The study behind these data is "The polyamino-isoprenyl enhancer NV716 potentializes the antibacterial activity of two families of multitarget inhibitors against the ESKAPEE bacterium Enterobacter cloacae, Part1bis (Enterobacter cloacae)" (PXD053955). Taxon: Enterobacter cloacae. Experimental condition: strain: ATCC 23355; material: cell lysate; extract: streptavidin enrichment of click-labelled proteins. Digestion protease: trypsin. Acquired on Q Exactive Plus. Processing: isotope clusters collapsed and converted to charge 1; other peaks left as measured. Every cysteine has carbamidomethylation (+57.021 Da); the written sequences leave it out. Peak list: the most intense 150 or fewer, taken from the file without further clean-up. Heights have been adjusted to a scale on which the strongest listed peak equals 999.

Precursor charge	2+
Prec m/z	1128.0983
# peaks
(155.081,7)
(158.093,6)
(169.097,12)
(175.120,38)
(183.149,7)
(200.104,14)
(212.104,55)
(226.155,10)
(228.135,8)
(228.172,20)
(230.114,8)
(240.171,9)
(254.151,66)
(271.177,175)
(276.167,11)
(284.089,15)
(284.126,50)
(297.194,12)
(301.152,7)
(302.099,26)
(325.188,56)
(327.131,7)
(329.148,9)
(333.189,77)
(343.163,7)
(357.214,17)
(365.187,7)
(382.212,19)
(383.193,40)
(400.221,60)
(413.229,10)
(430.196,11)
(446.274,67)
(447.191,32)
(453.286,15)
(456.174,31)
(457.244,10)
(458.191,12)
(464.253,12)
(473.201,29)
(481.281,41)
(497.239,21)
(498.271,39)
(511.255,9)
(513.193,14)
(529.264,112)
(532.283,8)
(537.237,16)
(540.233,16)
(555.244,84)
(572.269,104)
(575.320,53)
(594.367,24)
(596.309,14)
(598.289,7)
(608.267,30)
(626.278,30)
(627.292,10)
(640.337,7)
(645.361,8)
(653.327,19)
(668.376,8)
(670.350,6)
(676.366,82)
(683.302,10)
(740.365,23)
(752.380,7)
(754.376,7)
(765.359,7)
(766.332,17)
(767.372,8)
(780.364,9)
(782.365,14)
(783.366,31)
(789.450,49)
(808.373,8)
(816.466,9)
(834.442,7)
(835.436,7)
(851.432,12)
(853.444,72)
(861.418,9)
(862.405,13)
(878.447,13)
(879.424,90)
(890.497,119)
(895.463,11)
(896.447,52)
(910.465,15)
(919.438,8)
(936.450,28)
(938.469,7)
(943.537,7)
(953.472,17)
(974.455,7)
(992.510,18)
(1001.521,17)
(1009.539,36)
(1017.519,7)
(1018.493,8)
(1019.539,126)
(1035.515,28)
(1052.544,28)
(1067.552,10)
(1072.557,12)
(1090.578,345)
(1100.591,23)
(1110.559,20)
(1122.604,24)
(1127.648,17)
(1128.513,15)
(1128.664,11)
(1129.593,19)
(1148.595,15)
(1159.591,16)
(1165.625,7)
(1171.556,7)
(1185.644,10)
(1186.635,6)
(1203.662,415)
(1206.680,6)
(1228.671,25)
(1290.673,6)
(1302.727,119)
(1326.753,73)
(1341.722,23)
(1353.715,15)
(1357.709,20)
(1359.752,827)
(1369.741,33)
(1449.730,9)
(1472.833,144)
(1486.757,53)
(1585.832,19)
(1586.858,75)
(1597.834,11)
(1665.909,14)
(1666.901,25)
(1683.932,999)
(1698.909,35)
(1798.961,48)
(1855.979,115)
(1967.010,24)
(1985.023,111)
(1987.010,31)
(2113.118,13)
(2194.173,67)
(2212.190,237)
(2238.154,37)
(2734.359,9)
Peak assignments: 1683.932 (y(16)+) | 1359.752 (y(13)+) | 1203.662 (y(11)+) | 1090.578 (y(10)+) | 271.177 (b(2)+) | 1472.833 (y(14)+) | 1019.539 (y(9)+) | 890.497 (y(8)+) | 1302.727 (y(12)+) | 1855.979 (y(18)+) | 1985.023 (y(19)+) | 572.269 (b(5)+) | 879.424 (b(8)-NH3+) | 555.244 (b(5)-NH3+) | 676.366 (y(6)+) | 333.189 (y(3)+) | 446.274 (y(4)+) | 254.151 (b(2)-NH3+) | 400.221 (b(3)+) | 325.188 (internal PNI) | 212.104 (internal PN) | 575.320 (y(5)+) | 896.447 (b(8)+) | 789.450 (y(7)+) | 1798.961 (y(17)+) | 481.281 (internal PNIGV) | 383.193 (b(3)-NH3+) | 175.120 (y(1)+) | 783.366 (b(7)+) | 473.201 (internal K[Carbamyl]EGD) | 1035.515 (b(10)-NH3+) | 936.450 (b(9)-NH3+) | 1052.544 (b(10)+) | 302.099 (internal EGD) | 1666.901 (y(16)-NH3+) | 1967.010 (y(19)-H2O+) | 594.367 (internal PNIGVI) | 382.212 (b(3)-H2O+) | 766.332 (b(7)-NH3+) | 1001.521 (y(9)-H2O+) | 953.472 (b(9)+) | 284.089 (internal EGD-H2O) | 1148.595 (b(11)-NH3+) | 1665.909 (y(16)-H2O+) | 878.447 (b(8)-H2O+) | 1072.557 (y(10)-H2O+) | 276.167 (y(2)+) | 1185.644 (y(11)-H2O+) | 457.244 (b(4)+) | 1449.730 (b(14)-NH3+) | 228.135 (internal NI) | 301.152 (internal K[Carbamyl]E) | 765.359 (b(7)-H2O+) | 327.131 (internal DPN) | 1165.625 (b(11)+) | 158.093 (y(1)-NH3+)
Candidate: VK[Carbamyl]EGDPNIGVIAETLTELGTR
Certainty: moderate
Alternative assignments: [Carbamyl]-VKEGDPNIGVIAETLTELGTR (very low)